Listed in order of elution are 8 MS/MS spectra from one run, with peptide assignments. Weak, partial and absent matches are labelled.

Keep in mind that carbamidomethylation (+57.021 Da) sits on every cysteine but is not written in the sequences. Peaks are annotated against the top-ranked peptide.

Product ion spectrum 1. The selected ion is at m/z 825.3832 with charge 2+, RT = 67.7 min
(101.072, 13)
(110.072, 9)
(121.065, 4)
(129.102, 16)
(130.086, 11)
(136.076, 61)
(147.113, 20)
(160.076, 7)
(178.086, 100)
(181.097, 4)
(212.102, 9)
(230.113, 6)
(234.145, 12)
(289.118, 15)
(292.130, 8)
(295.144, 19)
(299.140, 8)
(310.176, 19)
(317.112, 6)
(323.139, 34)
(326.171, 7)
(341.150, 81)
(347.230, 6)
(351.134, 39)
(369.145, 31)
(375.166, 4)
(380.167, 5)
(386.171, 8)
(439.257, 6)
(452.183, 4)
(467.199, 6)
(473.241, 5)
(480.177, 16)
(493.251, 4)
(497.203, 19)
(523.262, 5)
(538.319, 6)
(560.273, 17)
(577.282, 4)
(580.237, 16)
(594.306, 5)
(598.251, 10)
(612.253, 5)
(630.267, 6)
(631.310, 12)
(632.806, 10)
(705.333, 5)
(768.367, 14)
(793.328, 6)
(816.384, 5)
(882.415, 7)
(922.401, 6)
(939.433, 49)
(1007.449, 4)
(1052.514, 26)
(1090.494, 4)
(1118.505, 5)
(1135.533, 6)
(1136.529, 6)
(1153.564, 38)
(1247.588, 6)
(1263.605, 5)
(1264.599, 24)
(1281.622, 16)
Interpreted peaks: 147.113 = y1, 310.176 = y2, 473.241 = y3, 560.273 = y4, 631.310 = y5, 939.433 = y8, 1052.514 = y9, 1153.564 = y10, 577.282 = y10++, 1281.622 = y11, 369.145 = b2, 497.203 = b3, 598.251 = b4, 1090.494 = b9, 129.102 = y1-H2O, 130.086 = y1-NH3, 922.401 = y8-NH3, 1136.529 = y10-NH3, 1263.605 = y11-H2O, 1264.599 = y11-NH3, 632.806 = y11-NH3++, 351.134 = b2-H2O, 480.177 = b3-NH3, 580.237 = b4-H2O, 178.086 = a1, 341.150 = a2, 816.384 = prec-H2O++, 212.102 = int(QT-H2O), 230.113 = int(QT), 292.130 = int(YQ), 380.167 = int(GNHA), 101.072 = imm(Q), 110.072 = imm(H), 136.076 = imm(Y)
Peptide call: [Acetyl]-YYQTIGNHASYYK
Confidence: medium, 80%
Competing matches: none of these (very low, 20%)

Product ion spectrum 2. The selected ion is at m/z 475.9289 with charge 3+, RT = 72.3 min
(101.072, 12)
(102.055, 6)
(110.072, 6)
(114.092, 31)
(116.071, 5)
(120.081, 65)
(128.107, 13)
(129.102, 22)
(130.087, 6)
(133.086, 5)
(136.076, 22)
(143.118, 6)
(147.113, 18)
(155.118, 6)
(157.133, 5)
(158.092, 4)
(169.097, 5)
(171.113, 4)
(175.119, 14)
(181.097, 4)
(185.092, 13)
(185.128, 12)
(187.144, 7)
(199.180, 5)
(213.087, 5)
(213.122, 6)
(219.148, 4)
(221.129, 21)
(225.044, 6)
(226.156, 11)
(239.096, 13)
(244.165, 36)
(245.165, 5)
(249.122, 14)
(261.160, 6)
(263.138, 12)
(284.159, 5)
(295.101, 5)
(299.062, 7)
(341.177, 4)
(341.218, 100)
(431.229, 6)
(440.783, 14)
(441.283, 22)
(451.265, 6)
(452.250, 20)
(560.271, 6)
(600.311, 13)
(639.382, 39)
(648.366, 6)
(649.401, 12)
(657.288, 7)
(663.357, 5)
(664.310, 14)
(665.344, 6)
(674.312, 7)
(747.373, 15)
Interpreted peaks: 147.113 = y1, 244.165 = y2, 341.218 = y3, 171.113 = y3++, 639.382 = y6, 284.159 = b2, 431.229 = b3, 560.271 = b4, 674.312 = b5, 129.102 = y1-H2O, 130.087 = y1-NH3, 226.156 = y2-H2O, 451.265 = y4-H2O, 452.250 = y4-NH3, 657.288 = b5-NH3, 101.072 = imm(Q), 102.055 = imm(E), 120.081 = imm(F)
Peptide call: [Delta:H(2)C(2)]-EKFENLGIQPPK
Confidence: fairly high, 85%
Competing matches: none of these (very low, 15%)

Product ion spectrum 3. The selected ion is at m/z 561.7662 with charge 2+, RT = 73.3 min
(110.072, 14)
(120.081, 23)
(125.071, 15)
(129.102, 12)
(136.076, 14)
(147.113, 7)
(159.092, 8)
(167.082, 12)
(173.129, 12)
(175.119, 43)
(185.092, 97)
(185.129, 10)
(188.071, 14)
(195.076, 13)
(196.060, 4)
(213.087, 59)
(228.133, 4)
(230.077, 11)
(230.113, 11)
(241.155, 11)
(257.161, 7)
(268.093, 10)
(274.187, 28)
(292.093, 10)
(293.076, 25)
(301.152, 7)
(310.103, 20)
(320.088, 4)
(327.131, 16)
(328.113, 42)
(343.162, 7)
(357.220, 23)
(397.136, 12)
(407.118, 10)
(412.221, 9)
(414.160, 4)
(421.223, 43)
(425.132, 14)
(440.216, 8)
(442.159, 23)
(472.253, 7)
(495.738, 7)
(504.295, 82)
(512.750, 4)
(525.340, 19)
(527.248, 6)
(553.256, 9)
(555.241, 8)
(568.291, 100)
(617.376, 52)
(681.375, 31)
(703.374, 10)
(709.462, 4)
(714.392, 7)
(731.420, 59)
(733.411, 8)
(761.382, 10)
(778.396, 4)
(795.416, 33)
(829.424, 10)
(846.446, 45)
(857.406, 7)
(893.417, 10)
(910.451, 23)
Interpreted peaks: 175.119 = y1, 274.187 = y2, 421.223 = y3, 568.291 = y4, 681.375 = y5, 795.416 = y6, 910.451 = y7, 213.087 = b2, 328.113 = b3, 442.159 = b4, 555.241 = b5, 257.161 = y2-NH3, 504.295 = y4-CH4SO, 617.376 = y5-CH4SO, 731.420 = y6-CH4SO, 778.396 = y6-NH3, 846.446 = y7-CH4SO, 893.417 = y7-NH3, 495.738 = y8-NH3++, 195.076 = b2-H2O, 310.103 = b3-H2O, 425.132 = b4-NH3, 185.092 = a2, 414.160 = a4, 527.248 = a5, 553.256 = prec-NH3++, 228.133 = int(NL), 230.077 = int(N[Deamidated]N), 327.131 = int(PN[Deamidated]N), 343.162 = int(N[Deamidated]NL), 440.216 = int(PN[Deamidated]NL), 120.081 = imm(F)
Peptide call: DPN[Deamidated]NLFM[Oxidation]VR
Confidence: high, 98%

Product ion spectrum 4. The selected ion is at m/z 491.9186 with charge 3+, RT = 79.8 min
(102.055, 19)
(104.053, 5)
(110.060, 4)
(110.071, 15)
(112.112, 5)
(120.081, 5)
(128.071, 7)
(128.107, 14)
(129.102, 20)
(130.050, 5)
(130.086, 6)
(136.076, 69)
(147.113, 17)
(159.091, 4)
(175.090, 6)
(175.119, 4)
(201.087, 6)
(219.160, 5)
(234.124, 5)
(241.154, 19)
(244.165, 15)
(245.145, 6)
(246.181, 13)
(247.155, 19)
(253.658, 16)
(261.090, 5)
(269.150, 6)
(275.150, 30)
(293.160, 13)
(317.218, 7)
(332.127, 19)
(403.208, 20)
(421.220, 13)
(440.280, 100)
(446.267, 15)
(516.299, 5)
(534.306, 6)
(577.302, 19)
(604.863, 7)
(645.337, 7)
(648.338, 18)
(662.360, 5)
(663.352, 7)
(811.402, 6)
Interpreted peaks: 147.113 = y1, 246.181 = y2, 317.218 = y3, 446.267 = y4, 577.302 = y5, 648.338 = y6, 811.402 = y7, 293.160 = b2, 421.220 = b3, 534.306 = b4, 663.352 = b5, 129.102 = y1-H2O, 130.086 = y1-NH3, 275.150 = b2-H2O, 403.208 = b3-H2O, 516.299 = b4-H2O, 645.337 = b5-H2O, 128.107 = a1, 201.087 = int(EA), 261.090 = int(ME), 332.127 = int(AME), 102.055 = imm(E), 104.053 = imm(M), 110.071 = imm(H), 136.076 = imm(Y)
Peptide call: [Acetyl]-IHQIEYAMEAVK
Confidence: fairly high, 85%
Competing matches: none of these (very low, 15%)

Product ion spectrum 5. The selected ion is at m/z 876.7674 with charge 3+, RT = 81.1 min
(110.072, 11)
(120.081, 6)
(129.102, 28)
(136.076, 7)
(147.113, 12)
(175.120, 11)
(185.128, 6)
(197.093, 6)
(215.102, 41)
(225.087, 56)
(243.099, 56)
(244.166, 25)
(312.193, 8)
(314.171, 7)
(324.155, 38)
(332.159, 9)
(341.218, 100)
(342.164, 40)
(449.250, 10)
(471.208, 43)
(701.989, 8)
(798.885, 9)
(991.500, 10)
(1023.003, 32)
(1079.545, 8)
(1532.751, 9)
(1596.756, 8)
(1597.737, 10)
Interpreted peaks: 147.113 = y1, 244.166 = y2, 341.218 = y3, 1596.756 = y13, 798.885 = y13++, 1023.003 = y17++, 1079.545 = y18++, 243.099 = b2, 342.164 = b3, 471.208 = b4, 129.102 = y1-H2O, 449.250 = y8-H2O++, 225.087 = b2-H2O, 324.155 = b3-H2O, 215.102 = a2, 314.171 = a3, 312.193 = int(PLT), 110.072 = imm(H), 136.076 = imm(Y)
Peptide call: [Delta:H(2)C(2)]-ESVELPLTHPEYYEEM[Oxidation]GIKPPK
Confidence: low, 40%
Competing matches: none of these (low, 60%)

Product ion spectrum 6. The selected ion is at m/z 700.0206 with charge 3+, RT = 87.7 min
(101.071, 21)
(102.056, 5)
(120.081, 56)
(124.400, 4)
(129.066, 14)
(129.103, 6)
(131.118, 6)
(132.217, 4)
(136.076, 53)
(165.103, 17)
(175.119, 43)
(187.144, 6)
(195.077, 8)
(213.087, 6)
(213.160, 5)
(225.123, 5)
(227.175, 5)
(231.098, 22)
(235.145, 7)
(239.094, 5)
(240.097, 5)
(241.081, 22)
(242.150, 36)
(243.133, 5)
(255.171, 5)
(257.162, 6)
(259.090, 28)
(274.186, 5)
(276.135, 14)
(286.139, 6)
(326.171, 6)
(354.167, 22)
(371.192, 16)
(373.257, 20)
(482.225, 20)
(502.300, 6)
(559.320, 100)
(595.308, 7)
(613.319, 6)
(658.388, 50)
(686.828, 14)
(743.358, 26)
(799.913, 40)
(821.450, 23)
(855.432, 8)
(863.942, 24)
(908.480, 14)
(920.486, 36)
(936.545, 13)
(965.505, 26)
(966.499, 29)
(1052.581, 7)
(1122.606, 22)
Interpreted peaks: 175.119 = y1, 274.186 = y2, 373.257 = y3, 502.300 = y4, 559.320 = y5, 658.388 = y6, 821.450 = y7, 908.480 = y8, 965.505 = y9, 686.828 = y12++, 799.913 = y14++, 863.942 = y15++, 920.486 = y16++, 259.090 = b2, 613.319 = b5, 257.162 = y2-NH3, 855.432 = y15-NH3++, 241.081 = b2-H2O, 354.167 = b3-H2O, 482.225 = b4-H2O, 595.308 = b5-H2O, 102.056 = a1, 231.098 = a2, 225.123 = int(EL-H2O), 227.175 = int(LL), 242.150 = int(LQ), 243.133 = int(EL), 286.139 = int(VGE), 371.192 = int(ELQ), 101.071 = imm(Q), 136.076 = imm(Y)
Peptide call: EELQLLQEQGSYVGEVVR plus a sodium ion in place of a proton (+21.982 Da), site not determined
Confidence: fairly high, 90%

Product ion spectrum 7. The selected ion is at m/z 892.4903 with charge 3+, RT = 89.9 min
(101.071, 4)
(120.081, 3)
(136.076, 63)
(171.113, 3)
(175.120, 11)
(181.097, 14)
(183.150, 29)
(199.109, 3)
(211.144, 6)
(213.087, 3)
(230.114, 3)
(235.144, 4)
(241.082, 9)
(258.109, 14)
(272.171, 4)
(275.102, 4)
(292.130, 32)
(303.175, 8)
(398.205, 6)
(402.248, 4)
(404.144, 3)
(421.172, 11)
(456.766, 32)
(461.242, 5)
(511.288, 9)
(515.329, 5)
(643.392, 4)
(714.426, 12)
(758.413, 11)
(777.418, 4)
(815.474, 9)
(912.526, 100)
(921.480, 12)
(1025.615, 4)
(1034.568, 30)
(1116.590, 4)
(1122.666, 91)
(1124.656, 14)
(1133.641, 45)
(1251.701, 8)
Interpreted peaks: 175.120 = y1, 303.175 = y2, 402.248 = y3, 515.329 = y4, 643.392 = y5, 714.426 = y6, 815.474 = y7, 912.526 = y8, 456.766 = y8++, 1025.615 = y9, 1122.666 = y10, 1251.701 = y11, 758.413 = b6, 921.480 = b7, 461.242 = b7++, 1034.568 = b8, 1133.641 = b9, 777.418 = b12++, 1116.590 = b9-NH3, 171.113 = int(PT-CO), 181.097 = int(PT-H2O), 183.150 = int(PI-CO), 199.109 = int(PT), 211.144 = int(PI), 230.114 = int(QE-CO), 258.109 = int(QE), 292.130 = int(QY), 398.205 = int(PTAQ), 421.172 = int(YQE), 511.288 = int(PTAQL), 101.071 = imm(Q), 136.076 = imm(Y)
Peptide call: [Delta:H(2)C(2)]-KLAQQYYLVYQEPIPTAQLVQR
Confidence: medium, 80%
Competing matches: none of these (very low, 20%)

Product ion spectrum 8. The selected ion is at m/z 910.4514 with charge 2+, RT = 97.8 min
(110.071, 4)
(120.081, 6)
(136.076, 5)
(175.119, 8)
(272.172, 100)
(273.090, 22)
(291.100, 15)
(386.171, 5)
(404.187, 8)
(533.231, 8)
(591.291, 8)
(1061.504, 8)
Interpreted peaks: 175.119 = y1, 272.172 = y2, 591.291 = y5, 1061.504 = y9, 291.100 = b2, 404.187 = b3, 533.231 = b4, 273.090 = b2-H2O, 120.081 = imm(F)
Peptide call: [Acetyl]-TM[Oxidation]LELINQLDGFDPR
Confidence: fairly high, 90%

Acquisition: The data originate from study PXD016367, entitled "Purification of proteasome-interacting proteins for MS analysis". Sample source (organism): Homo sapiens. The study screens for proteins that interact with the proteasome in human HCT116 cells. Cells with an endogenous PSMD6-EGFP-3xFLAG knock-in and untagged wild-type cells were formaldehyde cross-linked, and proteasome complexes were affinity-purified with anti-FLAG beads for LC-MS/MS, with wild type as the background control. Recorded for this sample: strain: HCT116; material: cells; genotype: PSMD6-EGFP-3xFLAG knock-in (homozygous); treatment: formaldehyde cross-linking 0.2%; extract: anti-FLAG pull-down, FLAG peptide elution. For digestion, trypsin was used. Mass spectrometer: Q Exactive. Fragmentation method: HCD.